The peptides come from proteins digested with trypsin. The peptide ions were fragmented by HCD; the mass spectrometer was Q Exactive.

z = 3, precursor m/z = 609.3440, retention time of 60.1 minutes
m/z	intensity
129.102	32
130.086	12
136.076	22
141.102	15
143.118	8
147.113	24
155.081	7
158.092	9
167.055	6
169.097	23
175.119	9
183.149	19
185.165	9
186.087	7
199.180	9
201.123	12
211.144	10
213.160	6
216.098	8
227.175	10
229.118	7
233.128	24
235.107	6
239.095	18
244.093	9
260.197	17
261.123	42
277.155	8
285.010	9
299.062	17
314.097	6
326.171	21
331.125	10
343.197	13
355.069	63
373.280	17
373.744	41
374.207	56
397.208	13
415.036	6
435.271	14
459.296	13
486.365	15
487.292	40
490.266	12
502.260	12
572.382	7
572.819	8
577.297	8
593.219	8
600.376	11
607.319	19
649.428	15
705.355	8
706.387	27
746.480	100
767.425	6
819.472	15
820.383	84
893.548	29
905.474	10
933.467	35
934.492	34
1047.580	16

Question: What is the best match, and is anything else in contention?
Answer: KVDFSQDLFPYLLLK (99%)

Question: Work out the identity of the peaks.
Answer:
| m/z | ion |
|---|---|
| 147.113 | y1 |
| 260.197 | y2 |
| 373.280 | y3 |
| 486.365 | y4 |
| 649.428 | y5 |
| 746.480 | y6 |
| 373.744 | y6(2+) |
| 893.548 | y7 |
| 343.197 | b3 |
| 490.266 | b4 |
| 577.297 | b5 |
| 705.355 | b6 |
| 820.383 | b7 |
| 933.467 | b8 |
| 129.102 | y1-H2O |
| 130.086 | y1-NH3 |
| 211.144 | b2-NH3 |
| 326.171 | b3-NH3 |
| 905.474 | a8 |
| 199.180 | int. LL-CO |
| 201.123 | int. DL-CO |
| 216.098 | int. SQ |
| 227.175 | int. LL |
| 229.118 | int. DL |
| 233.128 | int. PY-CO |
| 235.107 | int. FS |
| 244.093 | int. QD |
| 261.123 | int. PY |
| 277.155 | int. YL |
| 331.125 | int. SQD |
| 374.207 | int. PYL |
| 487.292 | int. PYLL |
| 600.376 | int. PYLLL |
| 136.076 | immonium Y |

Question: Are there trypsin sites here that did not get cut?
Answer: The peptide has 1, after K1.

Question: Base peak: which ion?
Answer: m/z 746.480 is y6: the last 6 residues (PYLLLK), charge 1+.

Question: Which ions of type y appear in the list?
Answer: y1, y2, y3, y4, y5, y6 and y7.

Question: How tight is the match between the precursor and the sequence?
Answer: Theoretical m/z 609.3415; mass error +4.2 ppm.